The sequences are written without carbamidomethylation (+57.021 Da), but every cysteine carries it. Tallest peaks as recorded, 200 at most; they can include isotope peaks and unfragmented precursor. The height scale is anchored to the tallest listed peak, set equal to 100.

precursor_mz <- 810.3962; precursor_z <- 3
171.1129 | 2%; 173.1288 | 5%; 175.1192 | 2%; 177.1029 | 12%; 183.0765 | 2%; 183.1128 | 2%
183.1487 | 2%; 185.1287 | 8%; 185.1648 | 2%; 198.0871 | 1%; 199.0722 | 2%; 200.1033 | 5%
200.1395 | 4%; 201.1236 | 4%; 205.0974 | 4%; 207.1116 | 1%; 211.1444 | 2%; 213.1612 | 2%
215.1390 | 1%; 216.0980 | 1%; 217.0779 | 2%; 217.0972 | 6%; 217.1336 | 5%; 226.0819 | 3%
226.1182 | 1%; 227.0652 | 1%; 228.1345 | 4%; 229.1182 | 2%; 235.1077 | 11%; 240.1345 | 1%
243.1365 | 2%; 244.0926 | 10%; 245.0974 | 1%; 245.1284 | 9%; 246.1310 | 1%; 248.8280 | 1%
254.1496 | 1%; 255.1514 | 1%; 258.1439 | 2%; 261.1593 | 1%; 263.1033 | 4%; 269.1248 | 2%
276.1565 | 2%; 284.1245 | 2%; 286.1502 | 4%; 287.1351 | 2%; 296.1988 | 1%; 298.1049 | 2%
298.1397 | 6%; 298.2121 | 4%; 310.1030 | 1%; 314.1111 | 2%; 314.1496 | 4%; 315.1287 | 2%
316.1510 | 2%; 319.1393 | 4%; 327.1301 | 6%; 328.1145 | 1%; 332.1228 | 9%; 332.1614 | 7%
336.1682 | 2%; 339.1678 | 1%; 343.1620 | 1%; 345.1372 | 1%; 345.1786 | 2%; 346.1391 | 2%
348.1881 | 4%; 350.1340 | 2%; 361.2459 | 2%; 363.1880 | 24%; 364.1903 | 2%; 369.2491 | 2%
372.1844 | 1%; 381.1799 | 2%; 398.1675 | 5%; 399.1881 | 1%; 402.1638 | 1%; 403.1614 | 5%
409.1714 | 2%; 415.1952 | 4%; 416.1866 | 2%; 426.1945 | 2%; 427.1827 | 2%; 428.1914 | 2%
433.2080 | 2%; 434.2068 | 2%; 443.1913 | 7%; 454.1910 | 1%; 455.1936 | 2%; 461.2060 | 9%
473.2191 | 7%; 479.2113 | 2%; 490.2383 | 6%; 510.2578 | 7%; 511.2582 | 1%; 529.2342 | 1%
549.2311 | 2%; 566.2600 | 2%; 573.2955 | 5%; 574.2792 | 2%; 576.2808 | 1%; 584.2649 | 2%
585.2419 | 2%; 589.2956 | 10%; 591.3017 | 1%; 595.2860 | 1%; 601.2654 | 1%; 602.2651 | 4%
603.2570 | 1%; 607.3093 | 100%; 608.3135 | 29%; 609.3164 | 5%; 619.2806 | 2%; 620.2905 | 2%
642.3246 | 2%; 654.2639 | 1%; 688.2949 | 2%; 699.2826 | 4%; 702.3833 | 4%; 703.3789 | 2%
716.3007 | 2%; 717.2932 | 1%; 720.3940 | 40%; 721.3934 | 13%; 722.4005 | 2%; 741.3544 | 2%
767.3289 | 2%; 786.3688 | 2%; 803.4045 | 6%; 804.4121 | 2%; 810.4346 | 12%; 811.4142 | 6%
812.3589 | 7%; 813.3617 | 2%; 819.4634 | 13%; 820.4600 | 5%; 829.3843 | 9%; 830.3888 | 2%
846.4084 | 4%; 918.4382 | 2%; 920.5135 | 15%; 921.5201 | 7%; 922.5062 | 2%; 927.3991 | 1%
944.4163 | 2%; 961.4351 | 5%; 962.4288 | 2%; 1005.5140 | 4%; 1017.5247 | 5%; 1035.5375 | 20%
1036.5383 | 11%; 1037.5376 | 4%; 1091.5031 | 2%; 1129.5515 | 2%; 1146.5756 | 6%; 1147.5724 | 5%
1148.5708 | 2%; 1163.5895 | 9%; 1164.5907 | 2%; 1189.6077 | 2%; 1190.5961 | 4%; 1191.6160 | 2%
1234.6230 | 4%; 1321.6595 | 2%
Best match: GFNK(carb)ENIDFSAQDTVLPFSEK, probability 90%
Mods: carbamylation on K4 | Chemical formula: C108H161N27O37 | Calculated mass: 2428.1547 Da | Error: +5.0 ppm | Intensity explained: 75% | Backbone bonds with an ion: 17 of 20 | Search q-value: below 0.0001 | Precursor neutral mass: 2428.167 Da
Fragment annotation: 173.13 [int. TV-CO]; 177.10 [a2]; 183.11 [int. TV-H2O]; 183.15 [int. LP-CO]; 185.16 [int. VL-CO]; 200.10 [int. AQ]; 200.14 [int. NI-CO]; 201.12 [int. TV]; 205.10 [b2]; 207.11 [int. FS-CO]; 211.14 [int. LP]; 213.16 [int. VL]; 216.10 [int. EN-CO]; 217.10 [int. FS-H2O]; 217.13 [int. PF-CO]; 226.08 [int. EN-H2O]; 228.13 [int. NI]; 229.12 [int. ID]; 235.11 [int. FS]; 244.09 [int. EN]; 245.10 [int. EN 13C]; 245.13 [int. PF]; 246.13 [int. PF 13C]; 258.14 [y2-H2O]; 263.10 [int. DF]; 269.12 [int. SAQ-H2O]; 276.16 [y2]; 286.15 [int. NK(carb)]; 287.14 [int. SAQ]; 298.14 [int. DTV-H2O]; 314.15 [int. PFS-H2O]; 315.13 [int. AQD]; 316.15 [int. DTV]; 319.14 [b3]; 332.12 [int. DFS-H2O]; 332.16 [int. PFS]; 343.16 [int. NID]; 345.18 [y3-H2O]; 350.13 [int. DFS]; 363.19 [y3]; 364.19 [y3 13C]; 402.16 [int. SAQD]; 415.20 [b7-NH3 2+]; 434.21 [int. FSAQ]; 461.21 [int. PFSE]; 473.22 [b4-NH3]; 490.24 [b4]; 510.26 [y4]; 511.26 [y4 13C]; 529.23 [int. NK(carb)EN]; 573.30 [y10-H2O 2+]; 589.30 [y5-H2O]; 601.27 [b5-H2O]; 602.27 [b5-NH3]; 607.31 [y5]; 608.31 [y5 13C]; 609.32 [y5 13C2]; 619.28 [b5]; 702.38 [y6-H2O]; 716.30 [b6-NH3]; 720.39 [y6]; 721.39 [y6 13C]; 722.40 [y6 13C2]; 819.46 [y7]; 820.46 [y7 13C]; 829.38 [b7-NH3]; 830.39 [b7-NH3 13C]; 846.41 [b7]; 920.51 [y8]; 921.52 [y8 13C]; 944.42 [b8-NH3]; 961.44 [b8]; 1017.52 [y9-H2O]; 1035.54 [y9]; 1036.54 [y9 13C]; 1037.54 [y9 13C2]; 1146.58 [y10-NH3]; 1147.57 [y10-NH3 13C]; 1148.57 [y10-NH3 13C2]; 1163.59 [y10]; 1164.59 [y10 13C]; 1234.62 [y11]; 1321.66 [y12]

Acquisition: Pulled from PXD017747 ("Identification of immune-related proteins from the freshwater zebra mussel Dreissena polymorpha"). The sample was prepared from Dreissena polymorpha. Protease: trypsin. The data come from Q Exactive HF.